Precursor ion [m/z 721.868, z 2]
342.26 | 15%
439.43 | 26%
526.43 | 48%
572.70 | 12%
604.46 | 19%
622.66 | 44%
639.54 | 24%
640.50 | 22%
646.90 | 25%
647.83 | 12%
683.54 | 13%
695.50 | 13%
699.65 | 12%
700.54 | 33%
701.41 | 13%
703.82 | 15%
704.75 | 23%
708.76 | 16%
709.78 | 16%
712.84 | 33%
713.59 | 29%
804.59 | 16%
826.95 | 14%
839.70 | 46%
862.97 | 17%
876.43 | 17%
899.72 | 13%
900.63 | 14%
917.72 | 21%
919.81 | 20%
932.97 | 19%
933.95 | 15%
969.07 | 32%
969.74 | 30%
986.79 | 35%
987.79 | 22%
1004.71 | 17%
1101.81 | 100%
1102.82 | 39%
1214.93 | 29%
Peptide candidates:
1) NNIDFLSLSYTR	very strong
Calculated mass: 1441.7201 Da
Intensity explained: 61%
Backbone bonds with an ion: 7 of 11
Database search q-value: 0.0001
Protein's organism: Selaginella moellendorffii
Measured neutral mass: 1441.721 Da
Stretches of unproven order: L6-S7, Y10-R12
Identified fragments:
* 526.43 = y4
* 639.54 = y5
* 839.70 = y7
* 986.79 = y8
* 1101.81 = y9
* 1214.93 = y10
* 342.26 = b3
* 604.46 = b5
* 804.59 = b7
* 917.72 = b8
* 1004.71 = b9
* 969.74 = y8-NH3
* 700.54 = b6-NH3
* 899.72 = b8-H2O
* 900.63 = b8-NH3
* 439.43 = y3 or b4-H2O
* 712.84 = prec-H2O^2
* 701.41 = b6-NH3+i
* 987.79 = y8+i
* 1102.82 = y9+i

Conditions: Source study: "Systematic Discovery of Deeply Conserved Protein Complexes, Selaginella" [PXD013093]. Organism of origin: Selaginella moellendorffii. Experimental condition: run type: fraction series; material: green tissue; extract: native protein extract, size exclusion chromatography; fraction: SEC fraction 26. Proteolysis: trypsin. Source instrument: Orbitrap Fusion Lumos. Fragment tolerance: 0.5 m/z.